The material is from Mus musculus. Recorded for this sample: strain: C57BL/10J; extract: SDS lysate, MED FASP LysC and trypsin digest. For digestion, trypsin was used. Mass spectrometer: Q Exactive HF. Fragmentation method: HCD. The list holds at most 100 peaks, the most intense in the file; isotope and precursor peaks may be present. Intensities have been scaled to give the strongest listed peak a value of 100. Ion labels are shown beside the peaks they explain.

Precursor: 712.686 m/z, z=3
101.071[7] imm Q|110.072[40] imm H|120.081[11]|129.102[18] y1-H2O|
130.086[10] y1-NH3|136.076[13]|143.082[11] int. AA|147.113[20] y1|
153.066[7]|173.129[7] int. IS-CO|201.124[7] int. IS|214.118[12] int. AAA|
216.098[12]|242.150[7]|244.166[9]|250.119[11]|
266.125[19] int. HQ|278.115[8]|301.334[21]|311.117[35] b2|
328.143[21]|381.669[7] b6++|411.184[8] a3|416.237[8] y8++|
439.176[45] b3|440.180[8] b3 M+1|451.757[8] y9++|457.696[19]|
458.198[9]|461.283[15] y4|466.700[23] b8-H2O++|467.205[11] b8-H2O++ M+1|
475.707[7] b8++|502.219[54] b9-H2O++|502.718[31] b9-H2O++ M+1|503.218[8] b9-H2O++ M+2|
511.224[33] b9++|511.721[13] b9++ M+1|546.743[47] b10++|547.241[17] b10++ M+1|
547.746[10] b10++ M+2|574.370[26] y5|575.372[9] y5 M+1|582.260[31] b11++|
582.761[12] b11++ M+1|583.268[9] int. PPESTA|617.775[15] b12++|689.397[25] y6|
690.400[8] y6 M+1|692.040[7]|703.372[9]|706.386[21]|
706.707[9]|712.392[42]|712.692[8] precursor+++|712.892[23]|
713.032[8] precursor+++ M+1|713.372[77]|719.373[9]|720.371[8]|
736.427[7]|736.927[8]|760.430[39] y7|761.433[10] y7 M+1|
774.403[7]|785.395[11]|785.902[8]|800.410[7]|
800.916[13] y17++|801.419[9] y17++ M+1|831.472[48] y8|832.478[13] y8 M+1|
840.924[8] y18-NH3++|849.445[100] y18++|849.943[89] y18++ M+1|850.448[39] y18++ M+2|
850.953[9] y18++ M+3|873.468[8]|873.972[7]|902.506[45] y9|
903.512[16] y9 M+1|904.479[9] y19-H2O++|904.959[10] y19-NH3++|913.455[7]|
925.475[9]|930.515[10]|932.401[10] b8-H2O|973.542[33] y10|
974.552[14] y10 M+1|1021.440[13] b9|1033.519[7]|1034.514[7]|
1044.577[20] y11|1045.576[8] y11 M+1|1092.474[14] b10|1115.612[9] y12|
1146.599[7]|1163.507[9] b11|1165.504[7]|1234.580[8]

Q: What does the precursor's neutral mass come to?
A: Mass (neutral) 2135.036 Da, computed as (m/z − 1.00728) × 3.

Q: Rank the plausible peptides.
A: (+42.01)-MHQPPESTAAAAAAADISARK (confident, 99%)

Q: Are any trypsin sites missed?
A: Missed sites: 1, after R20.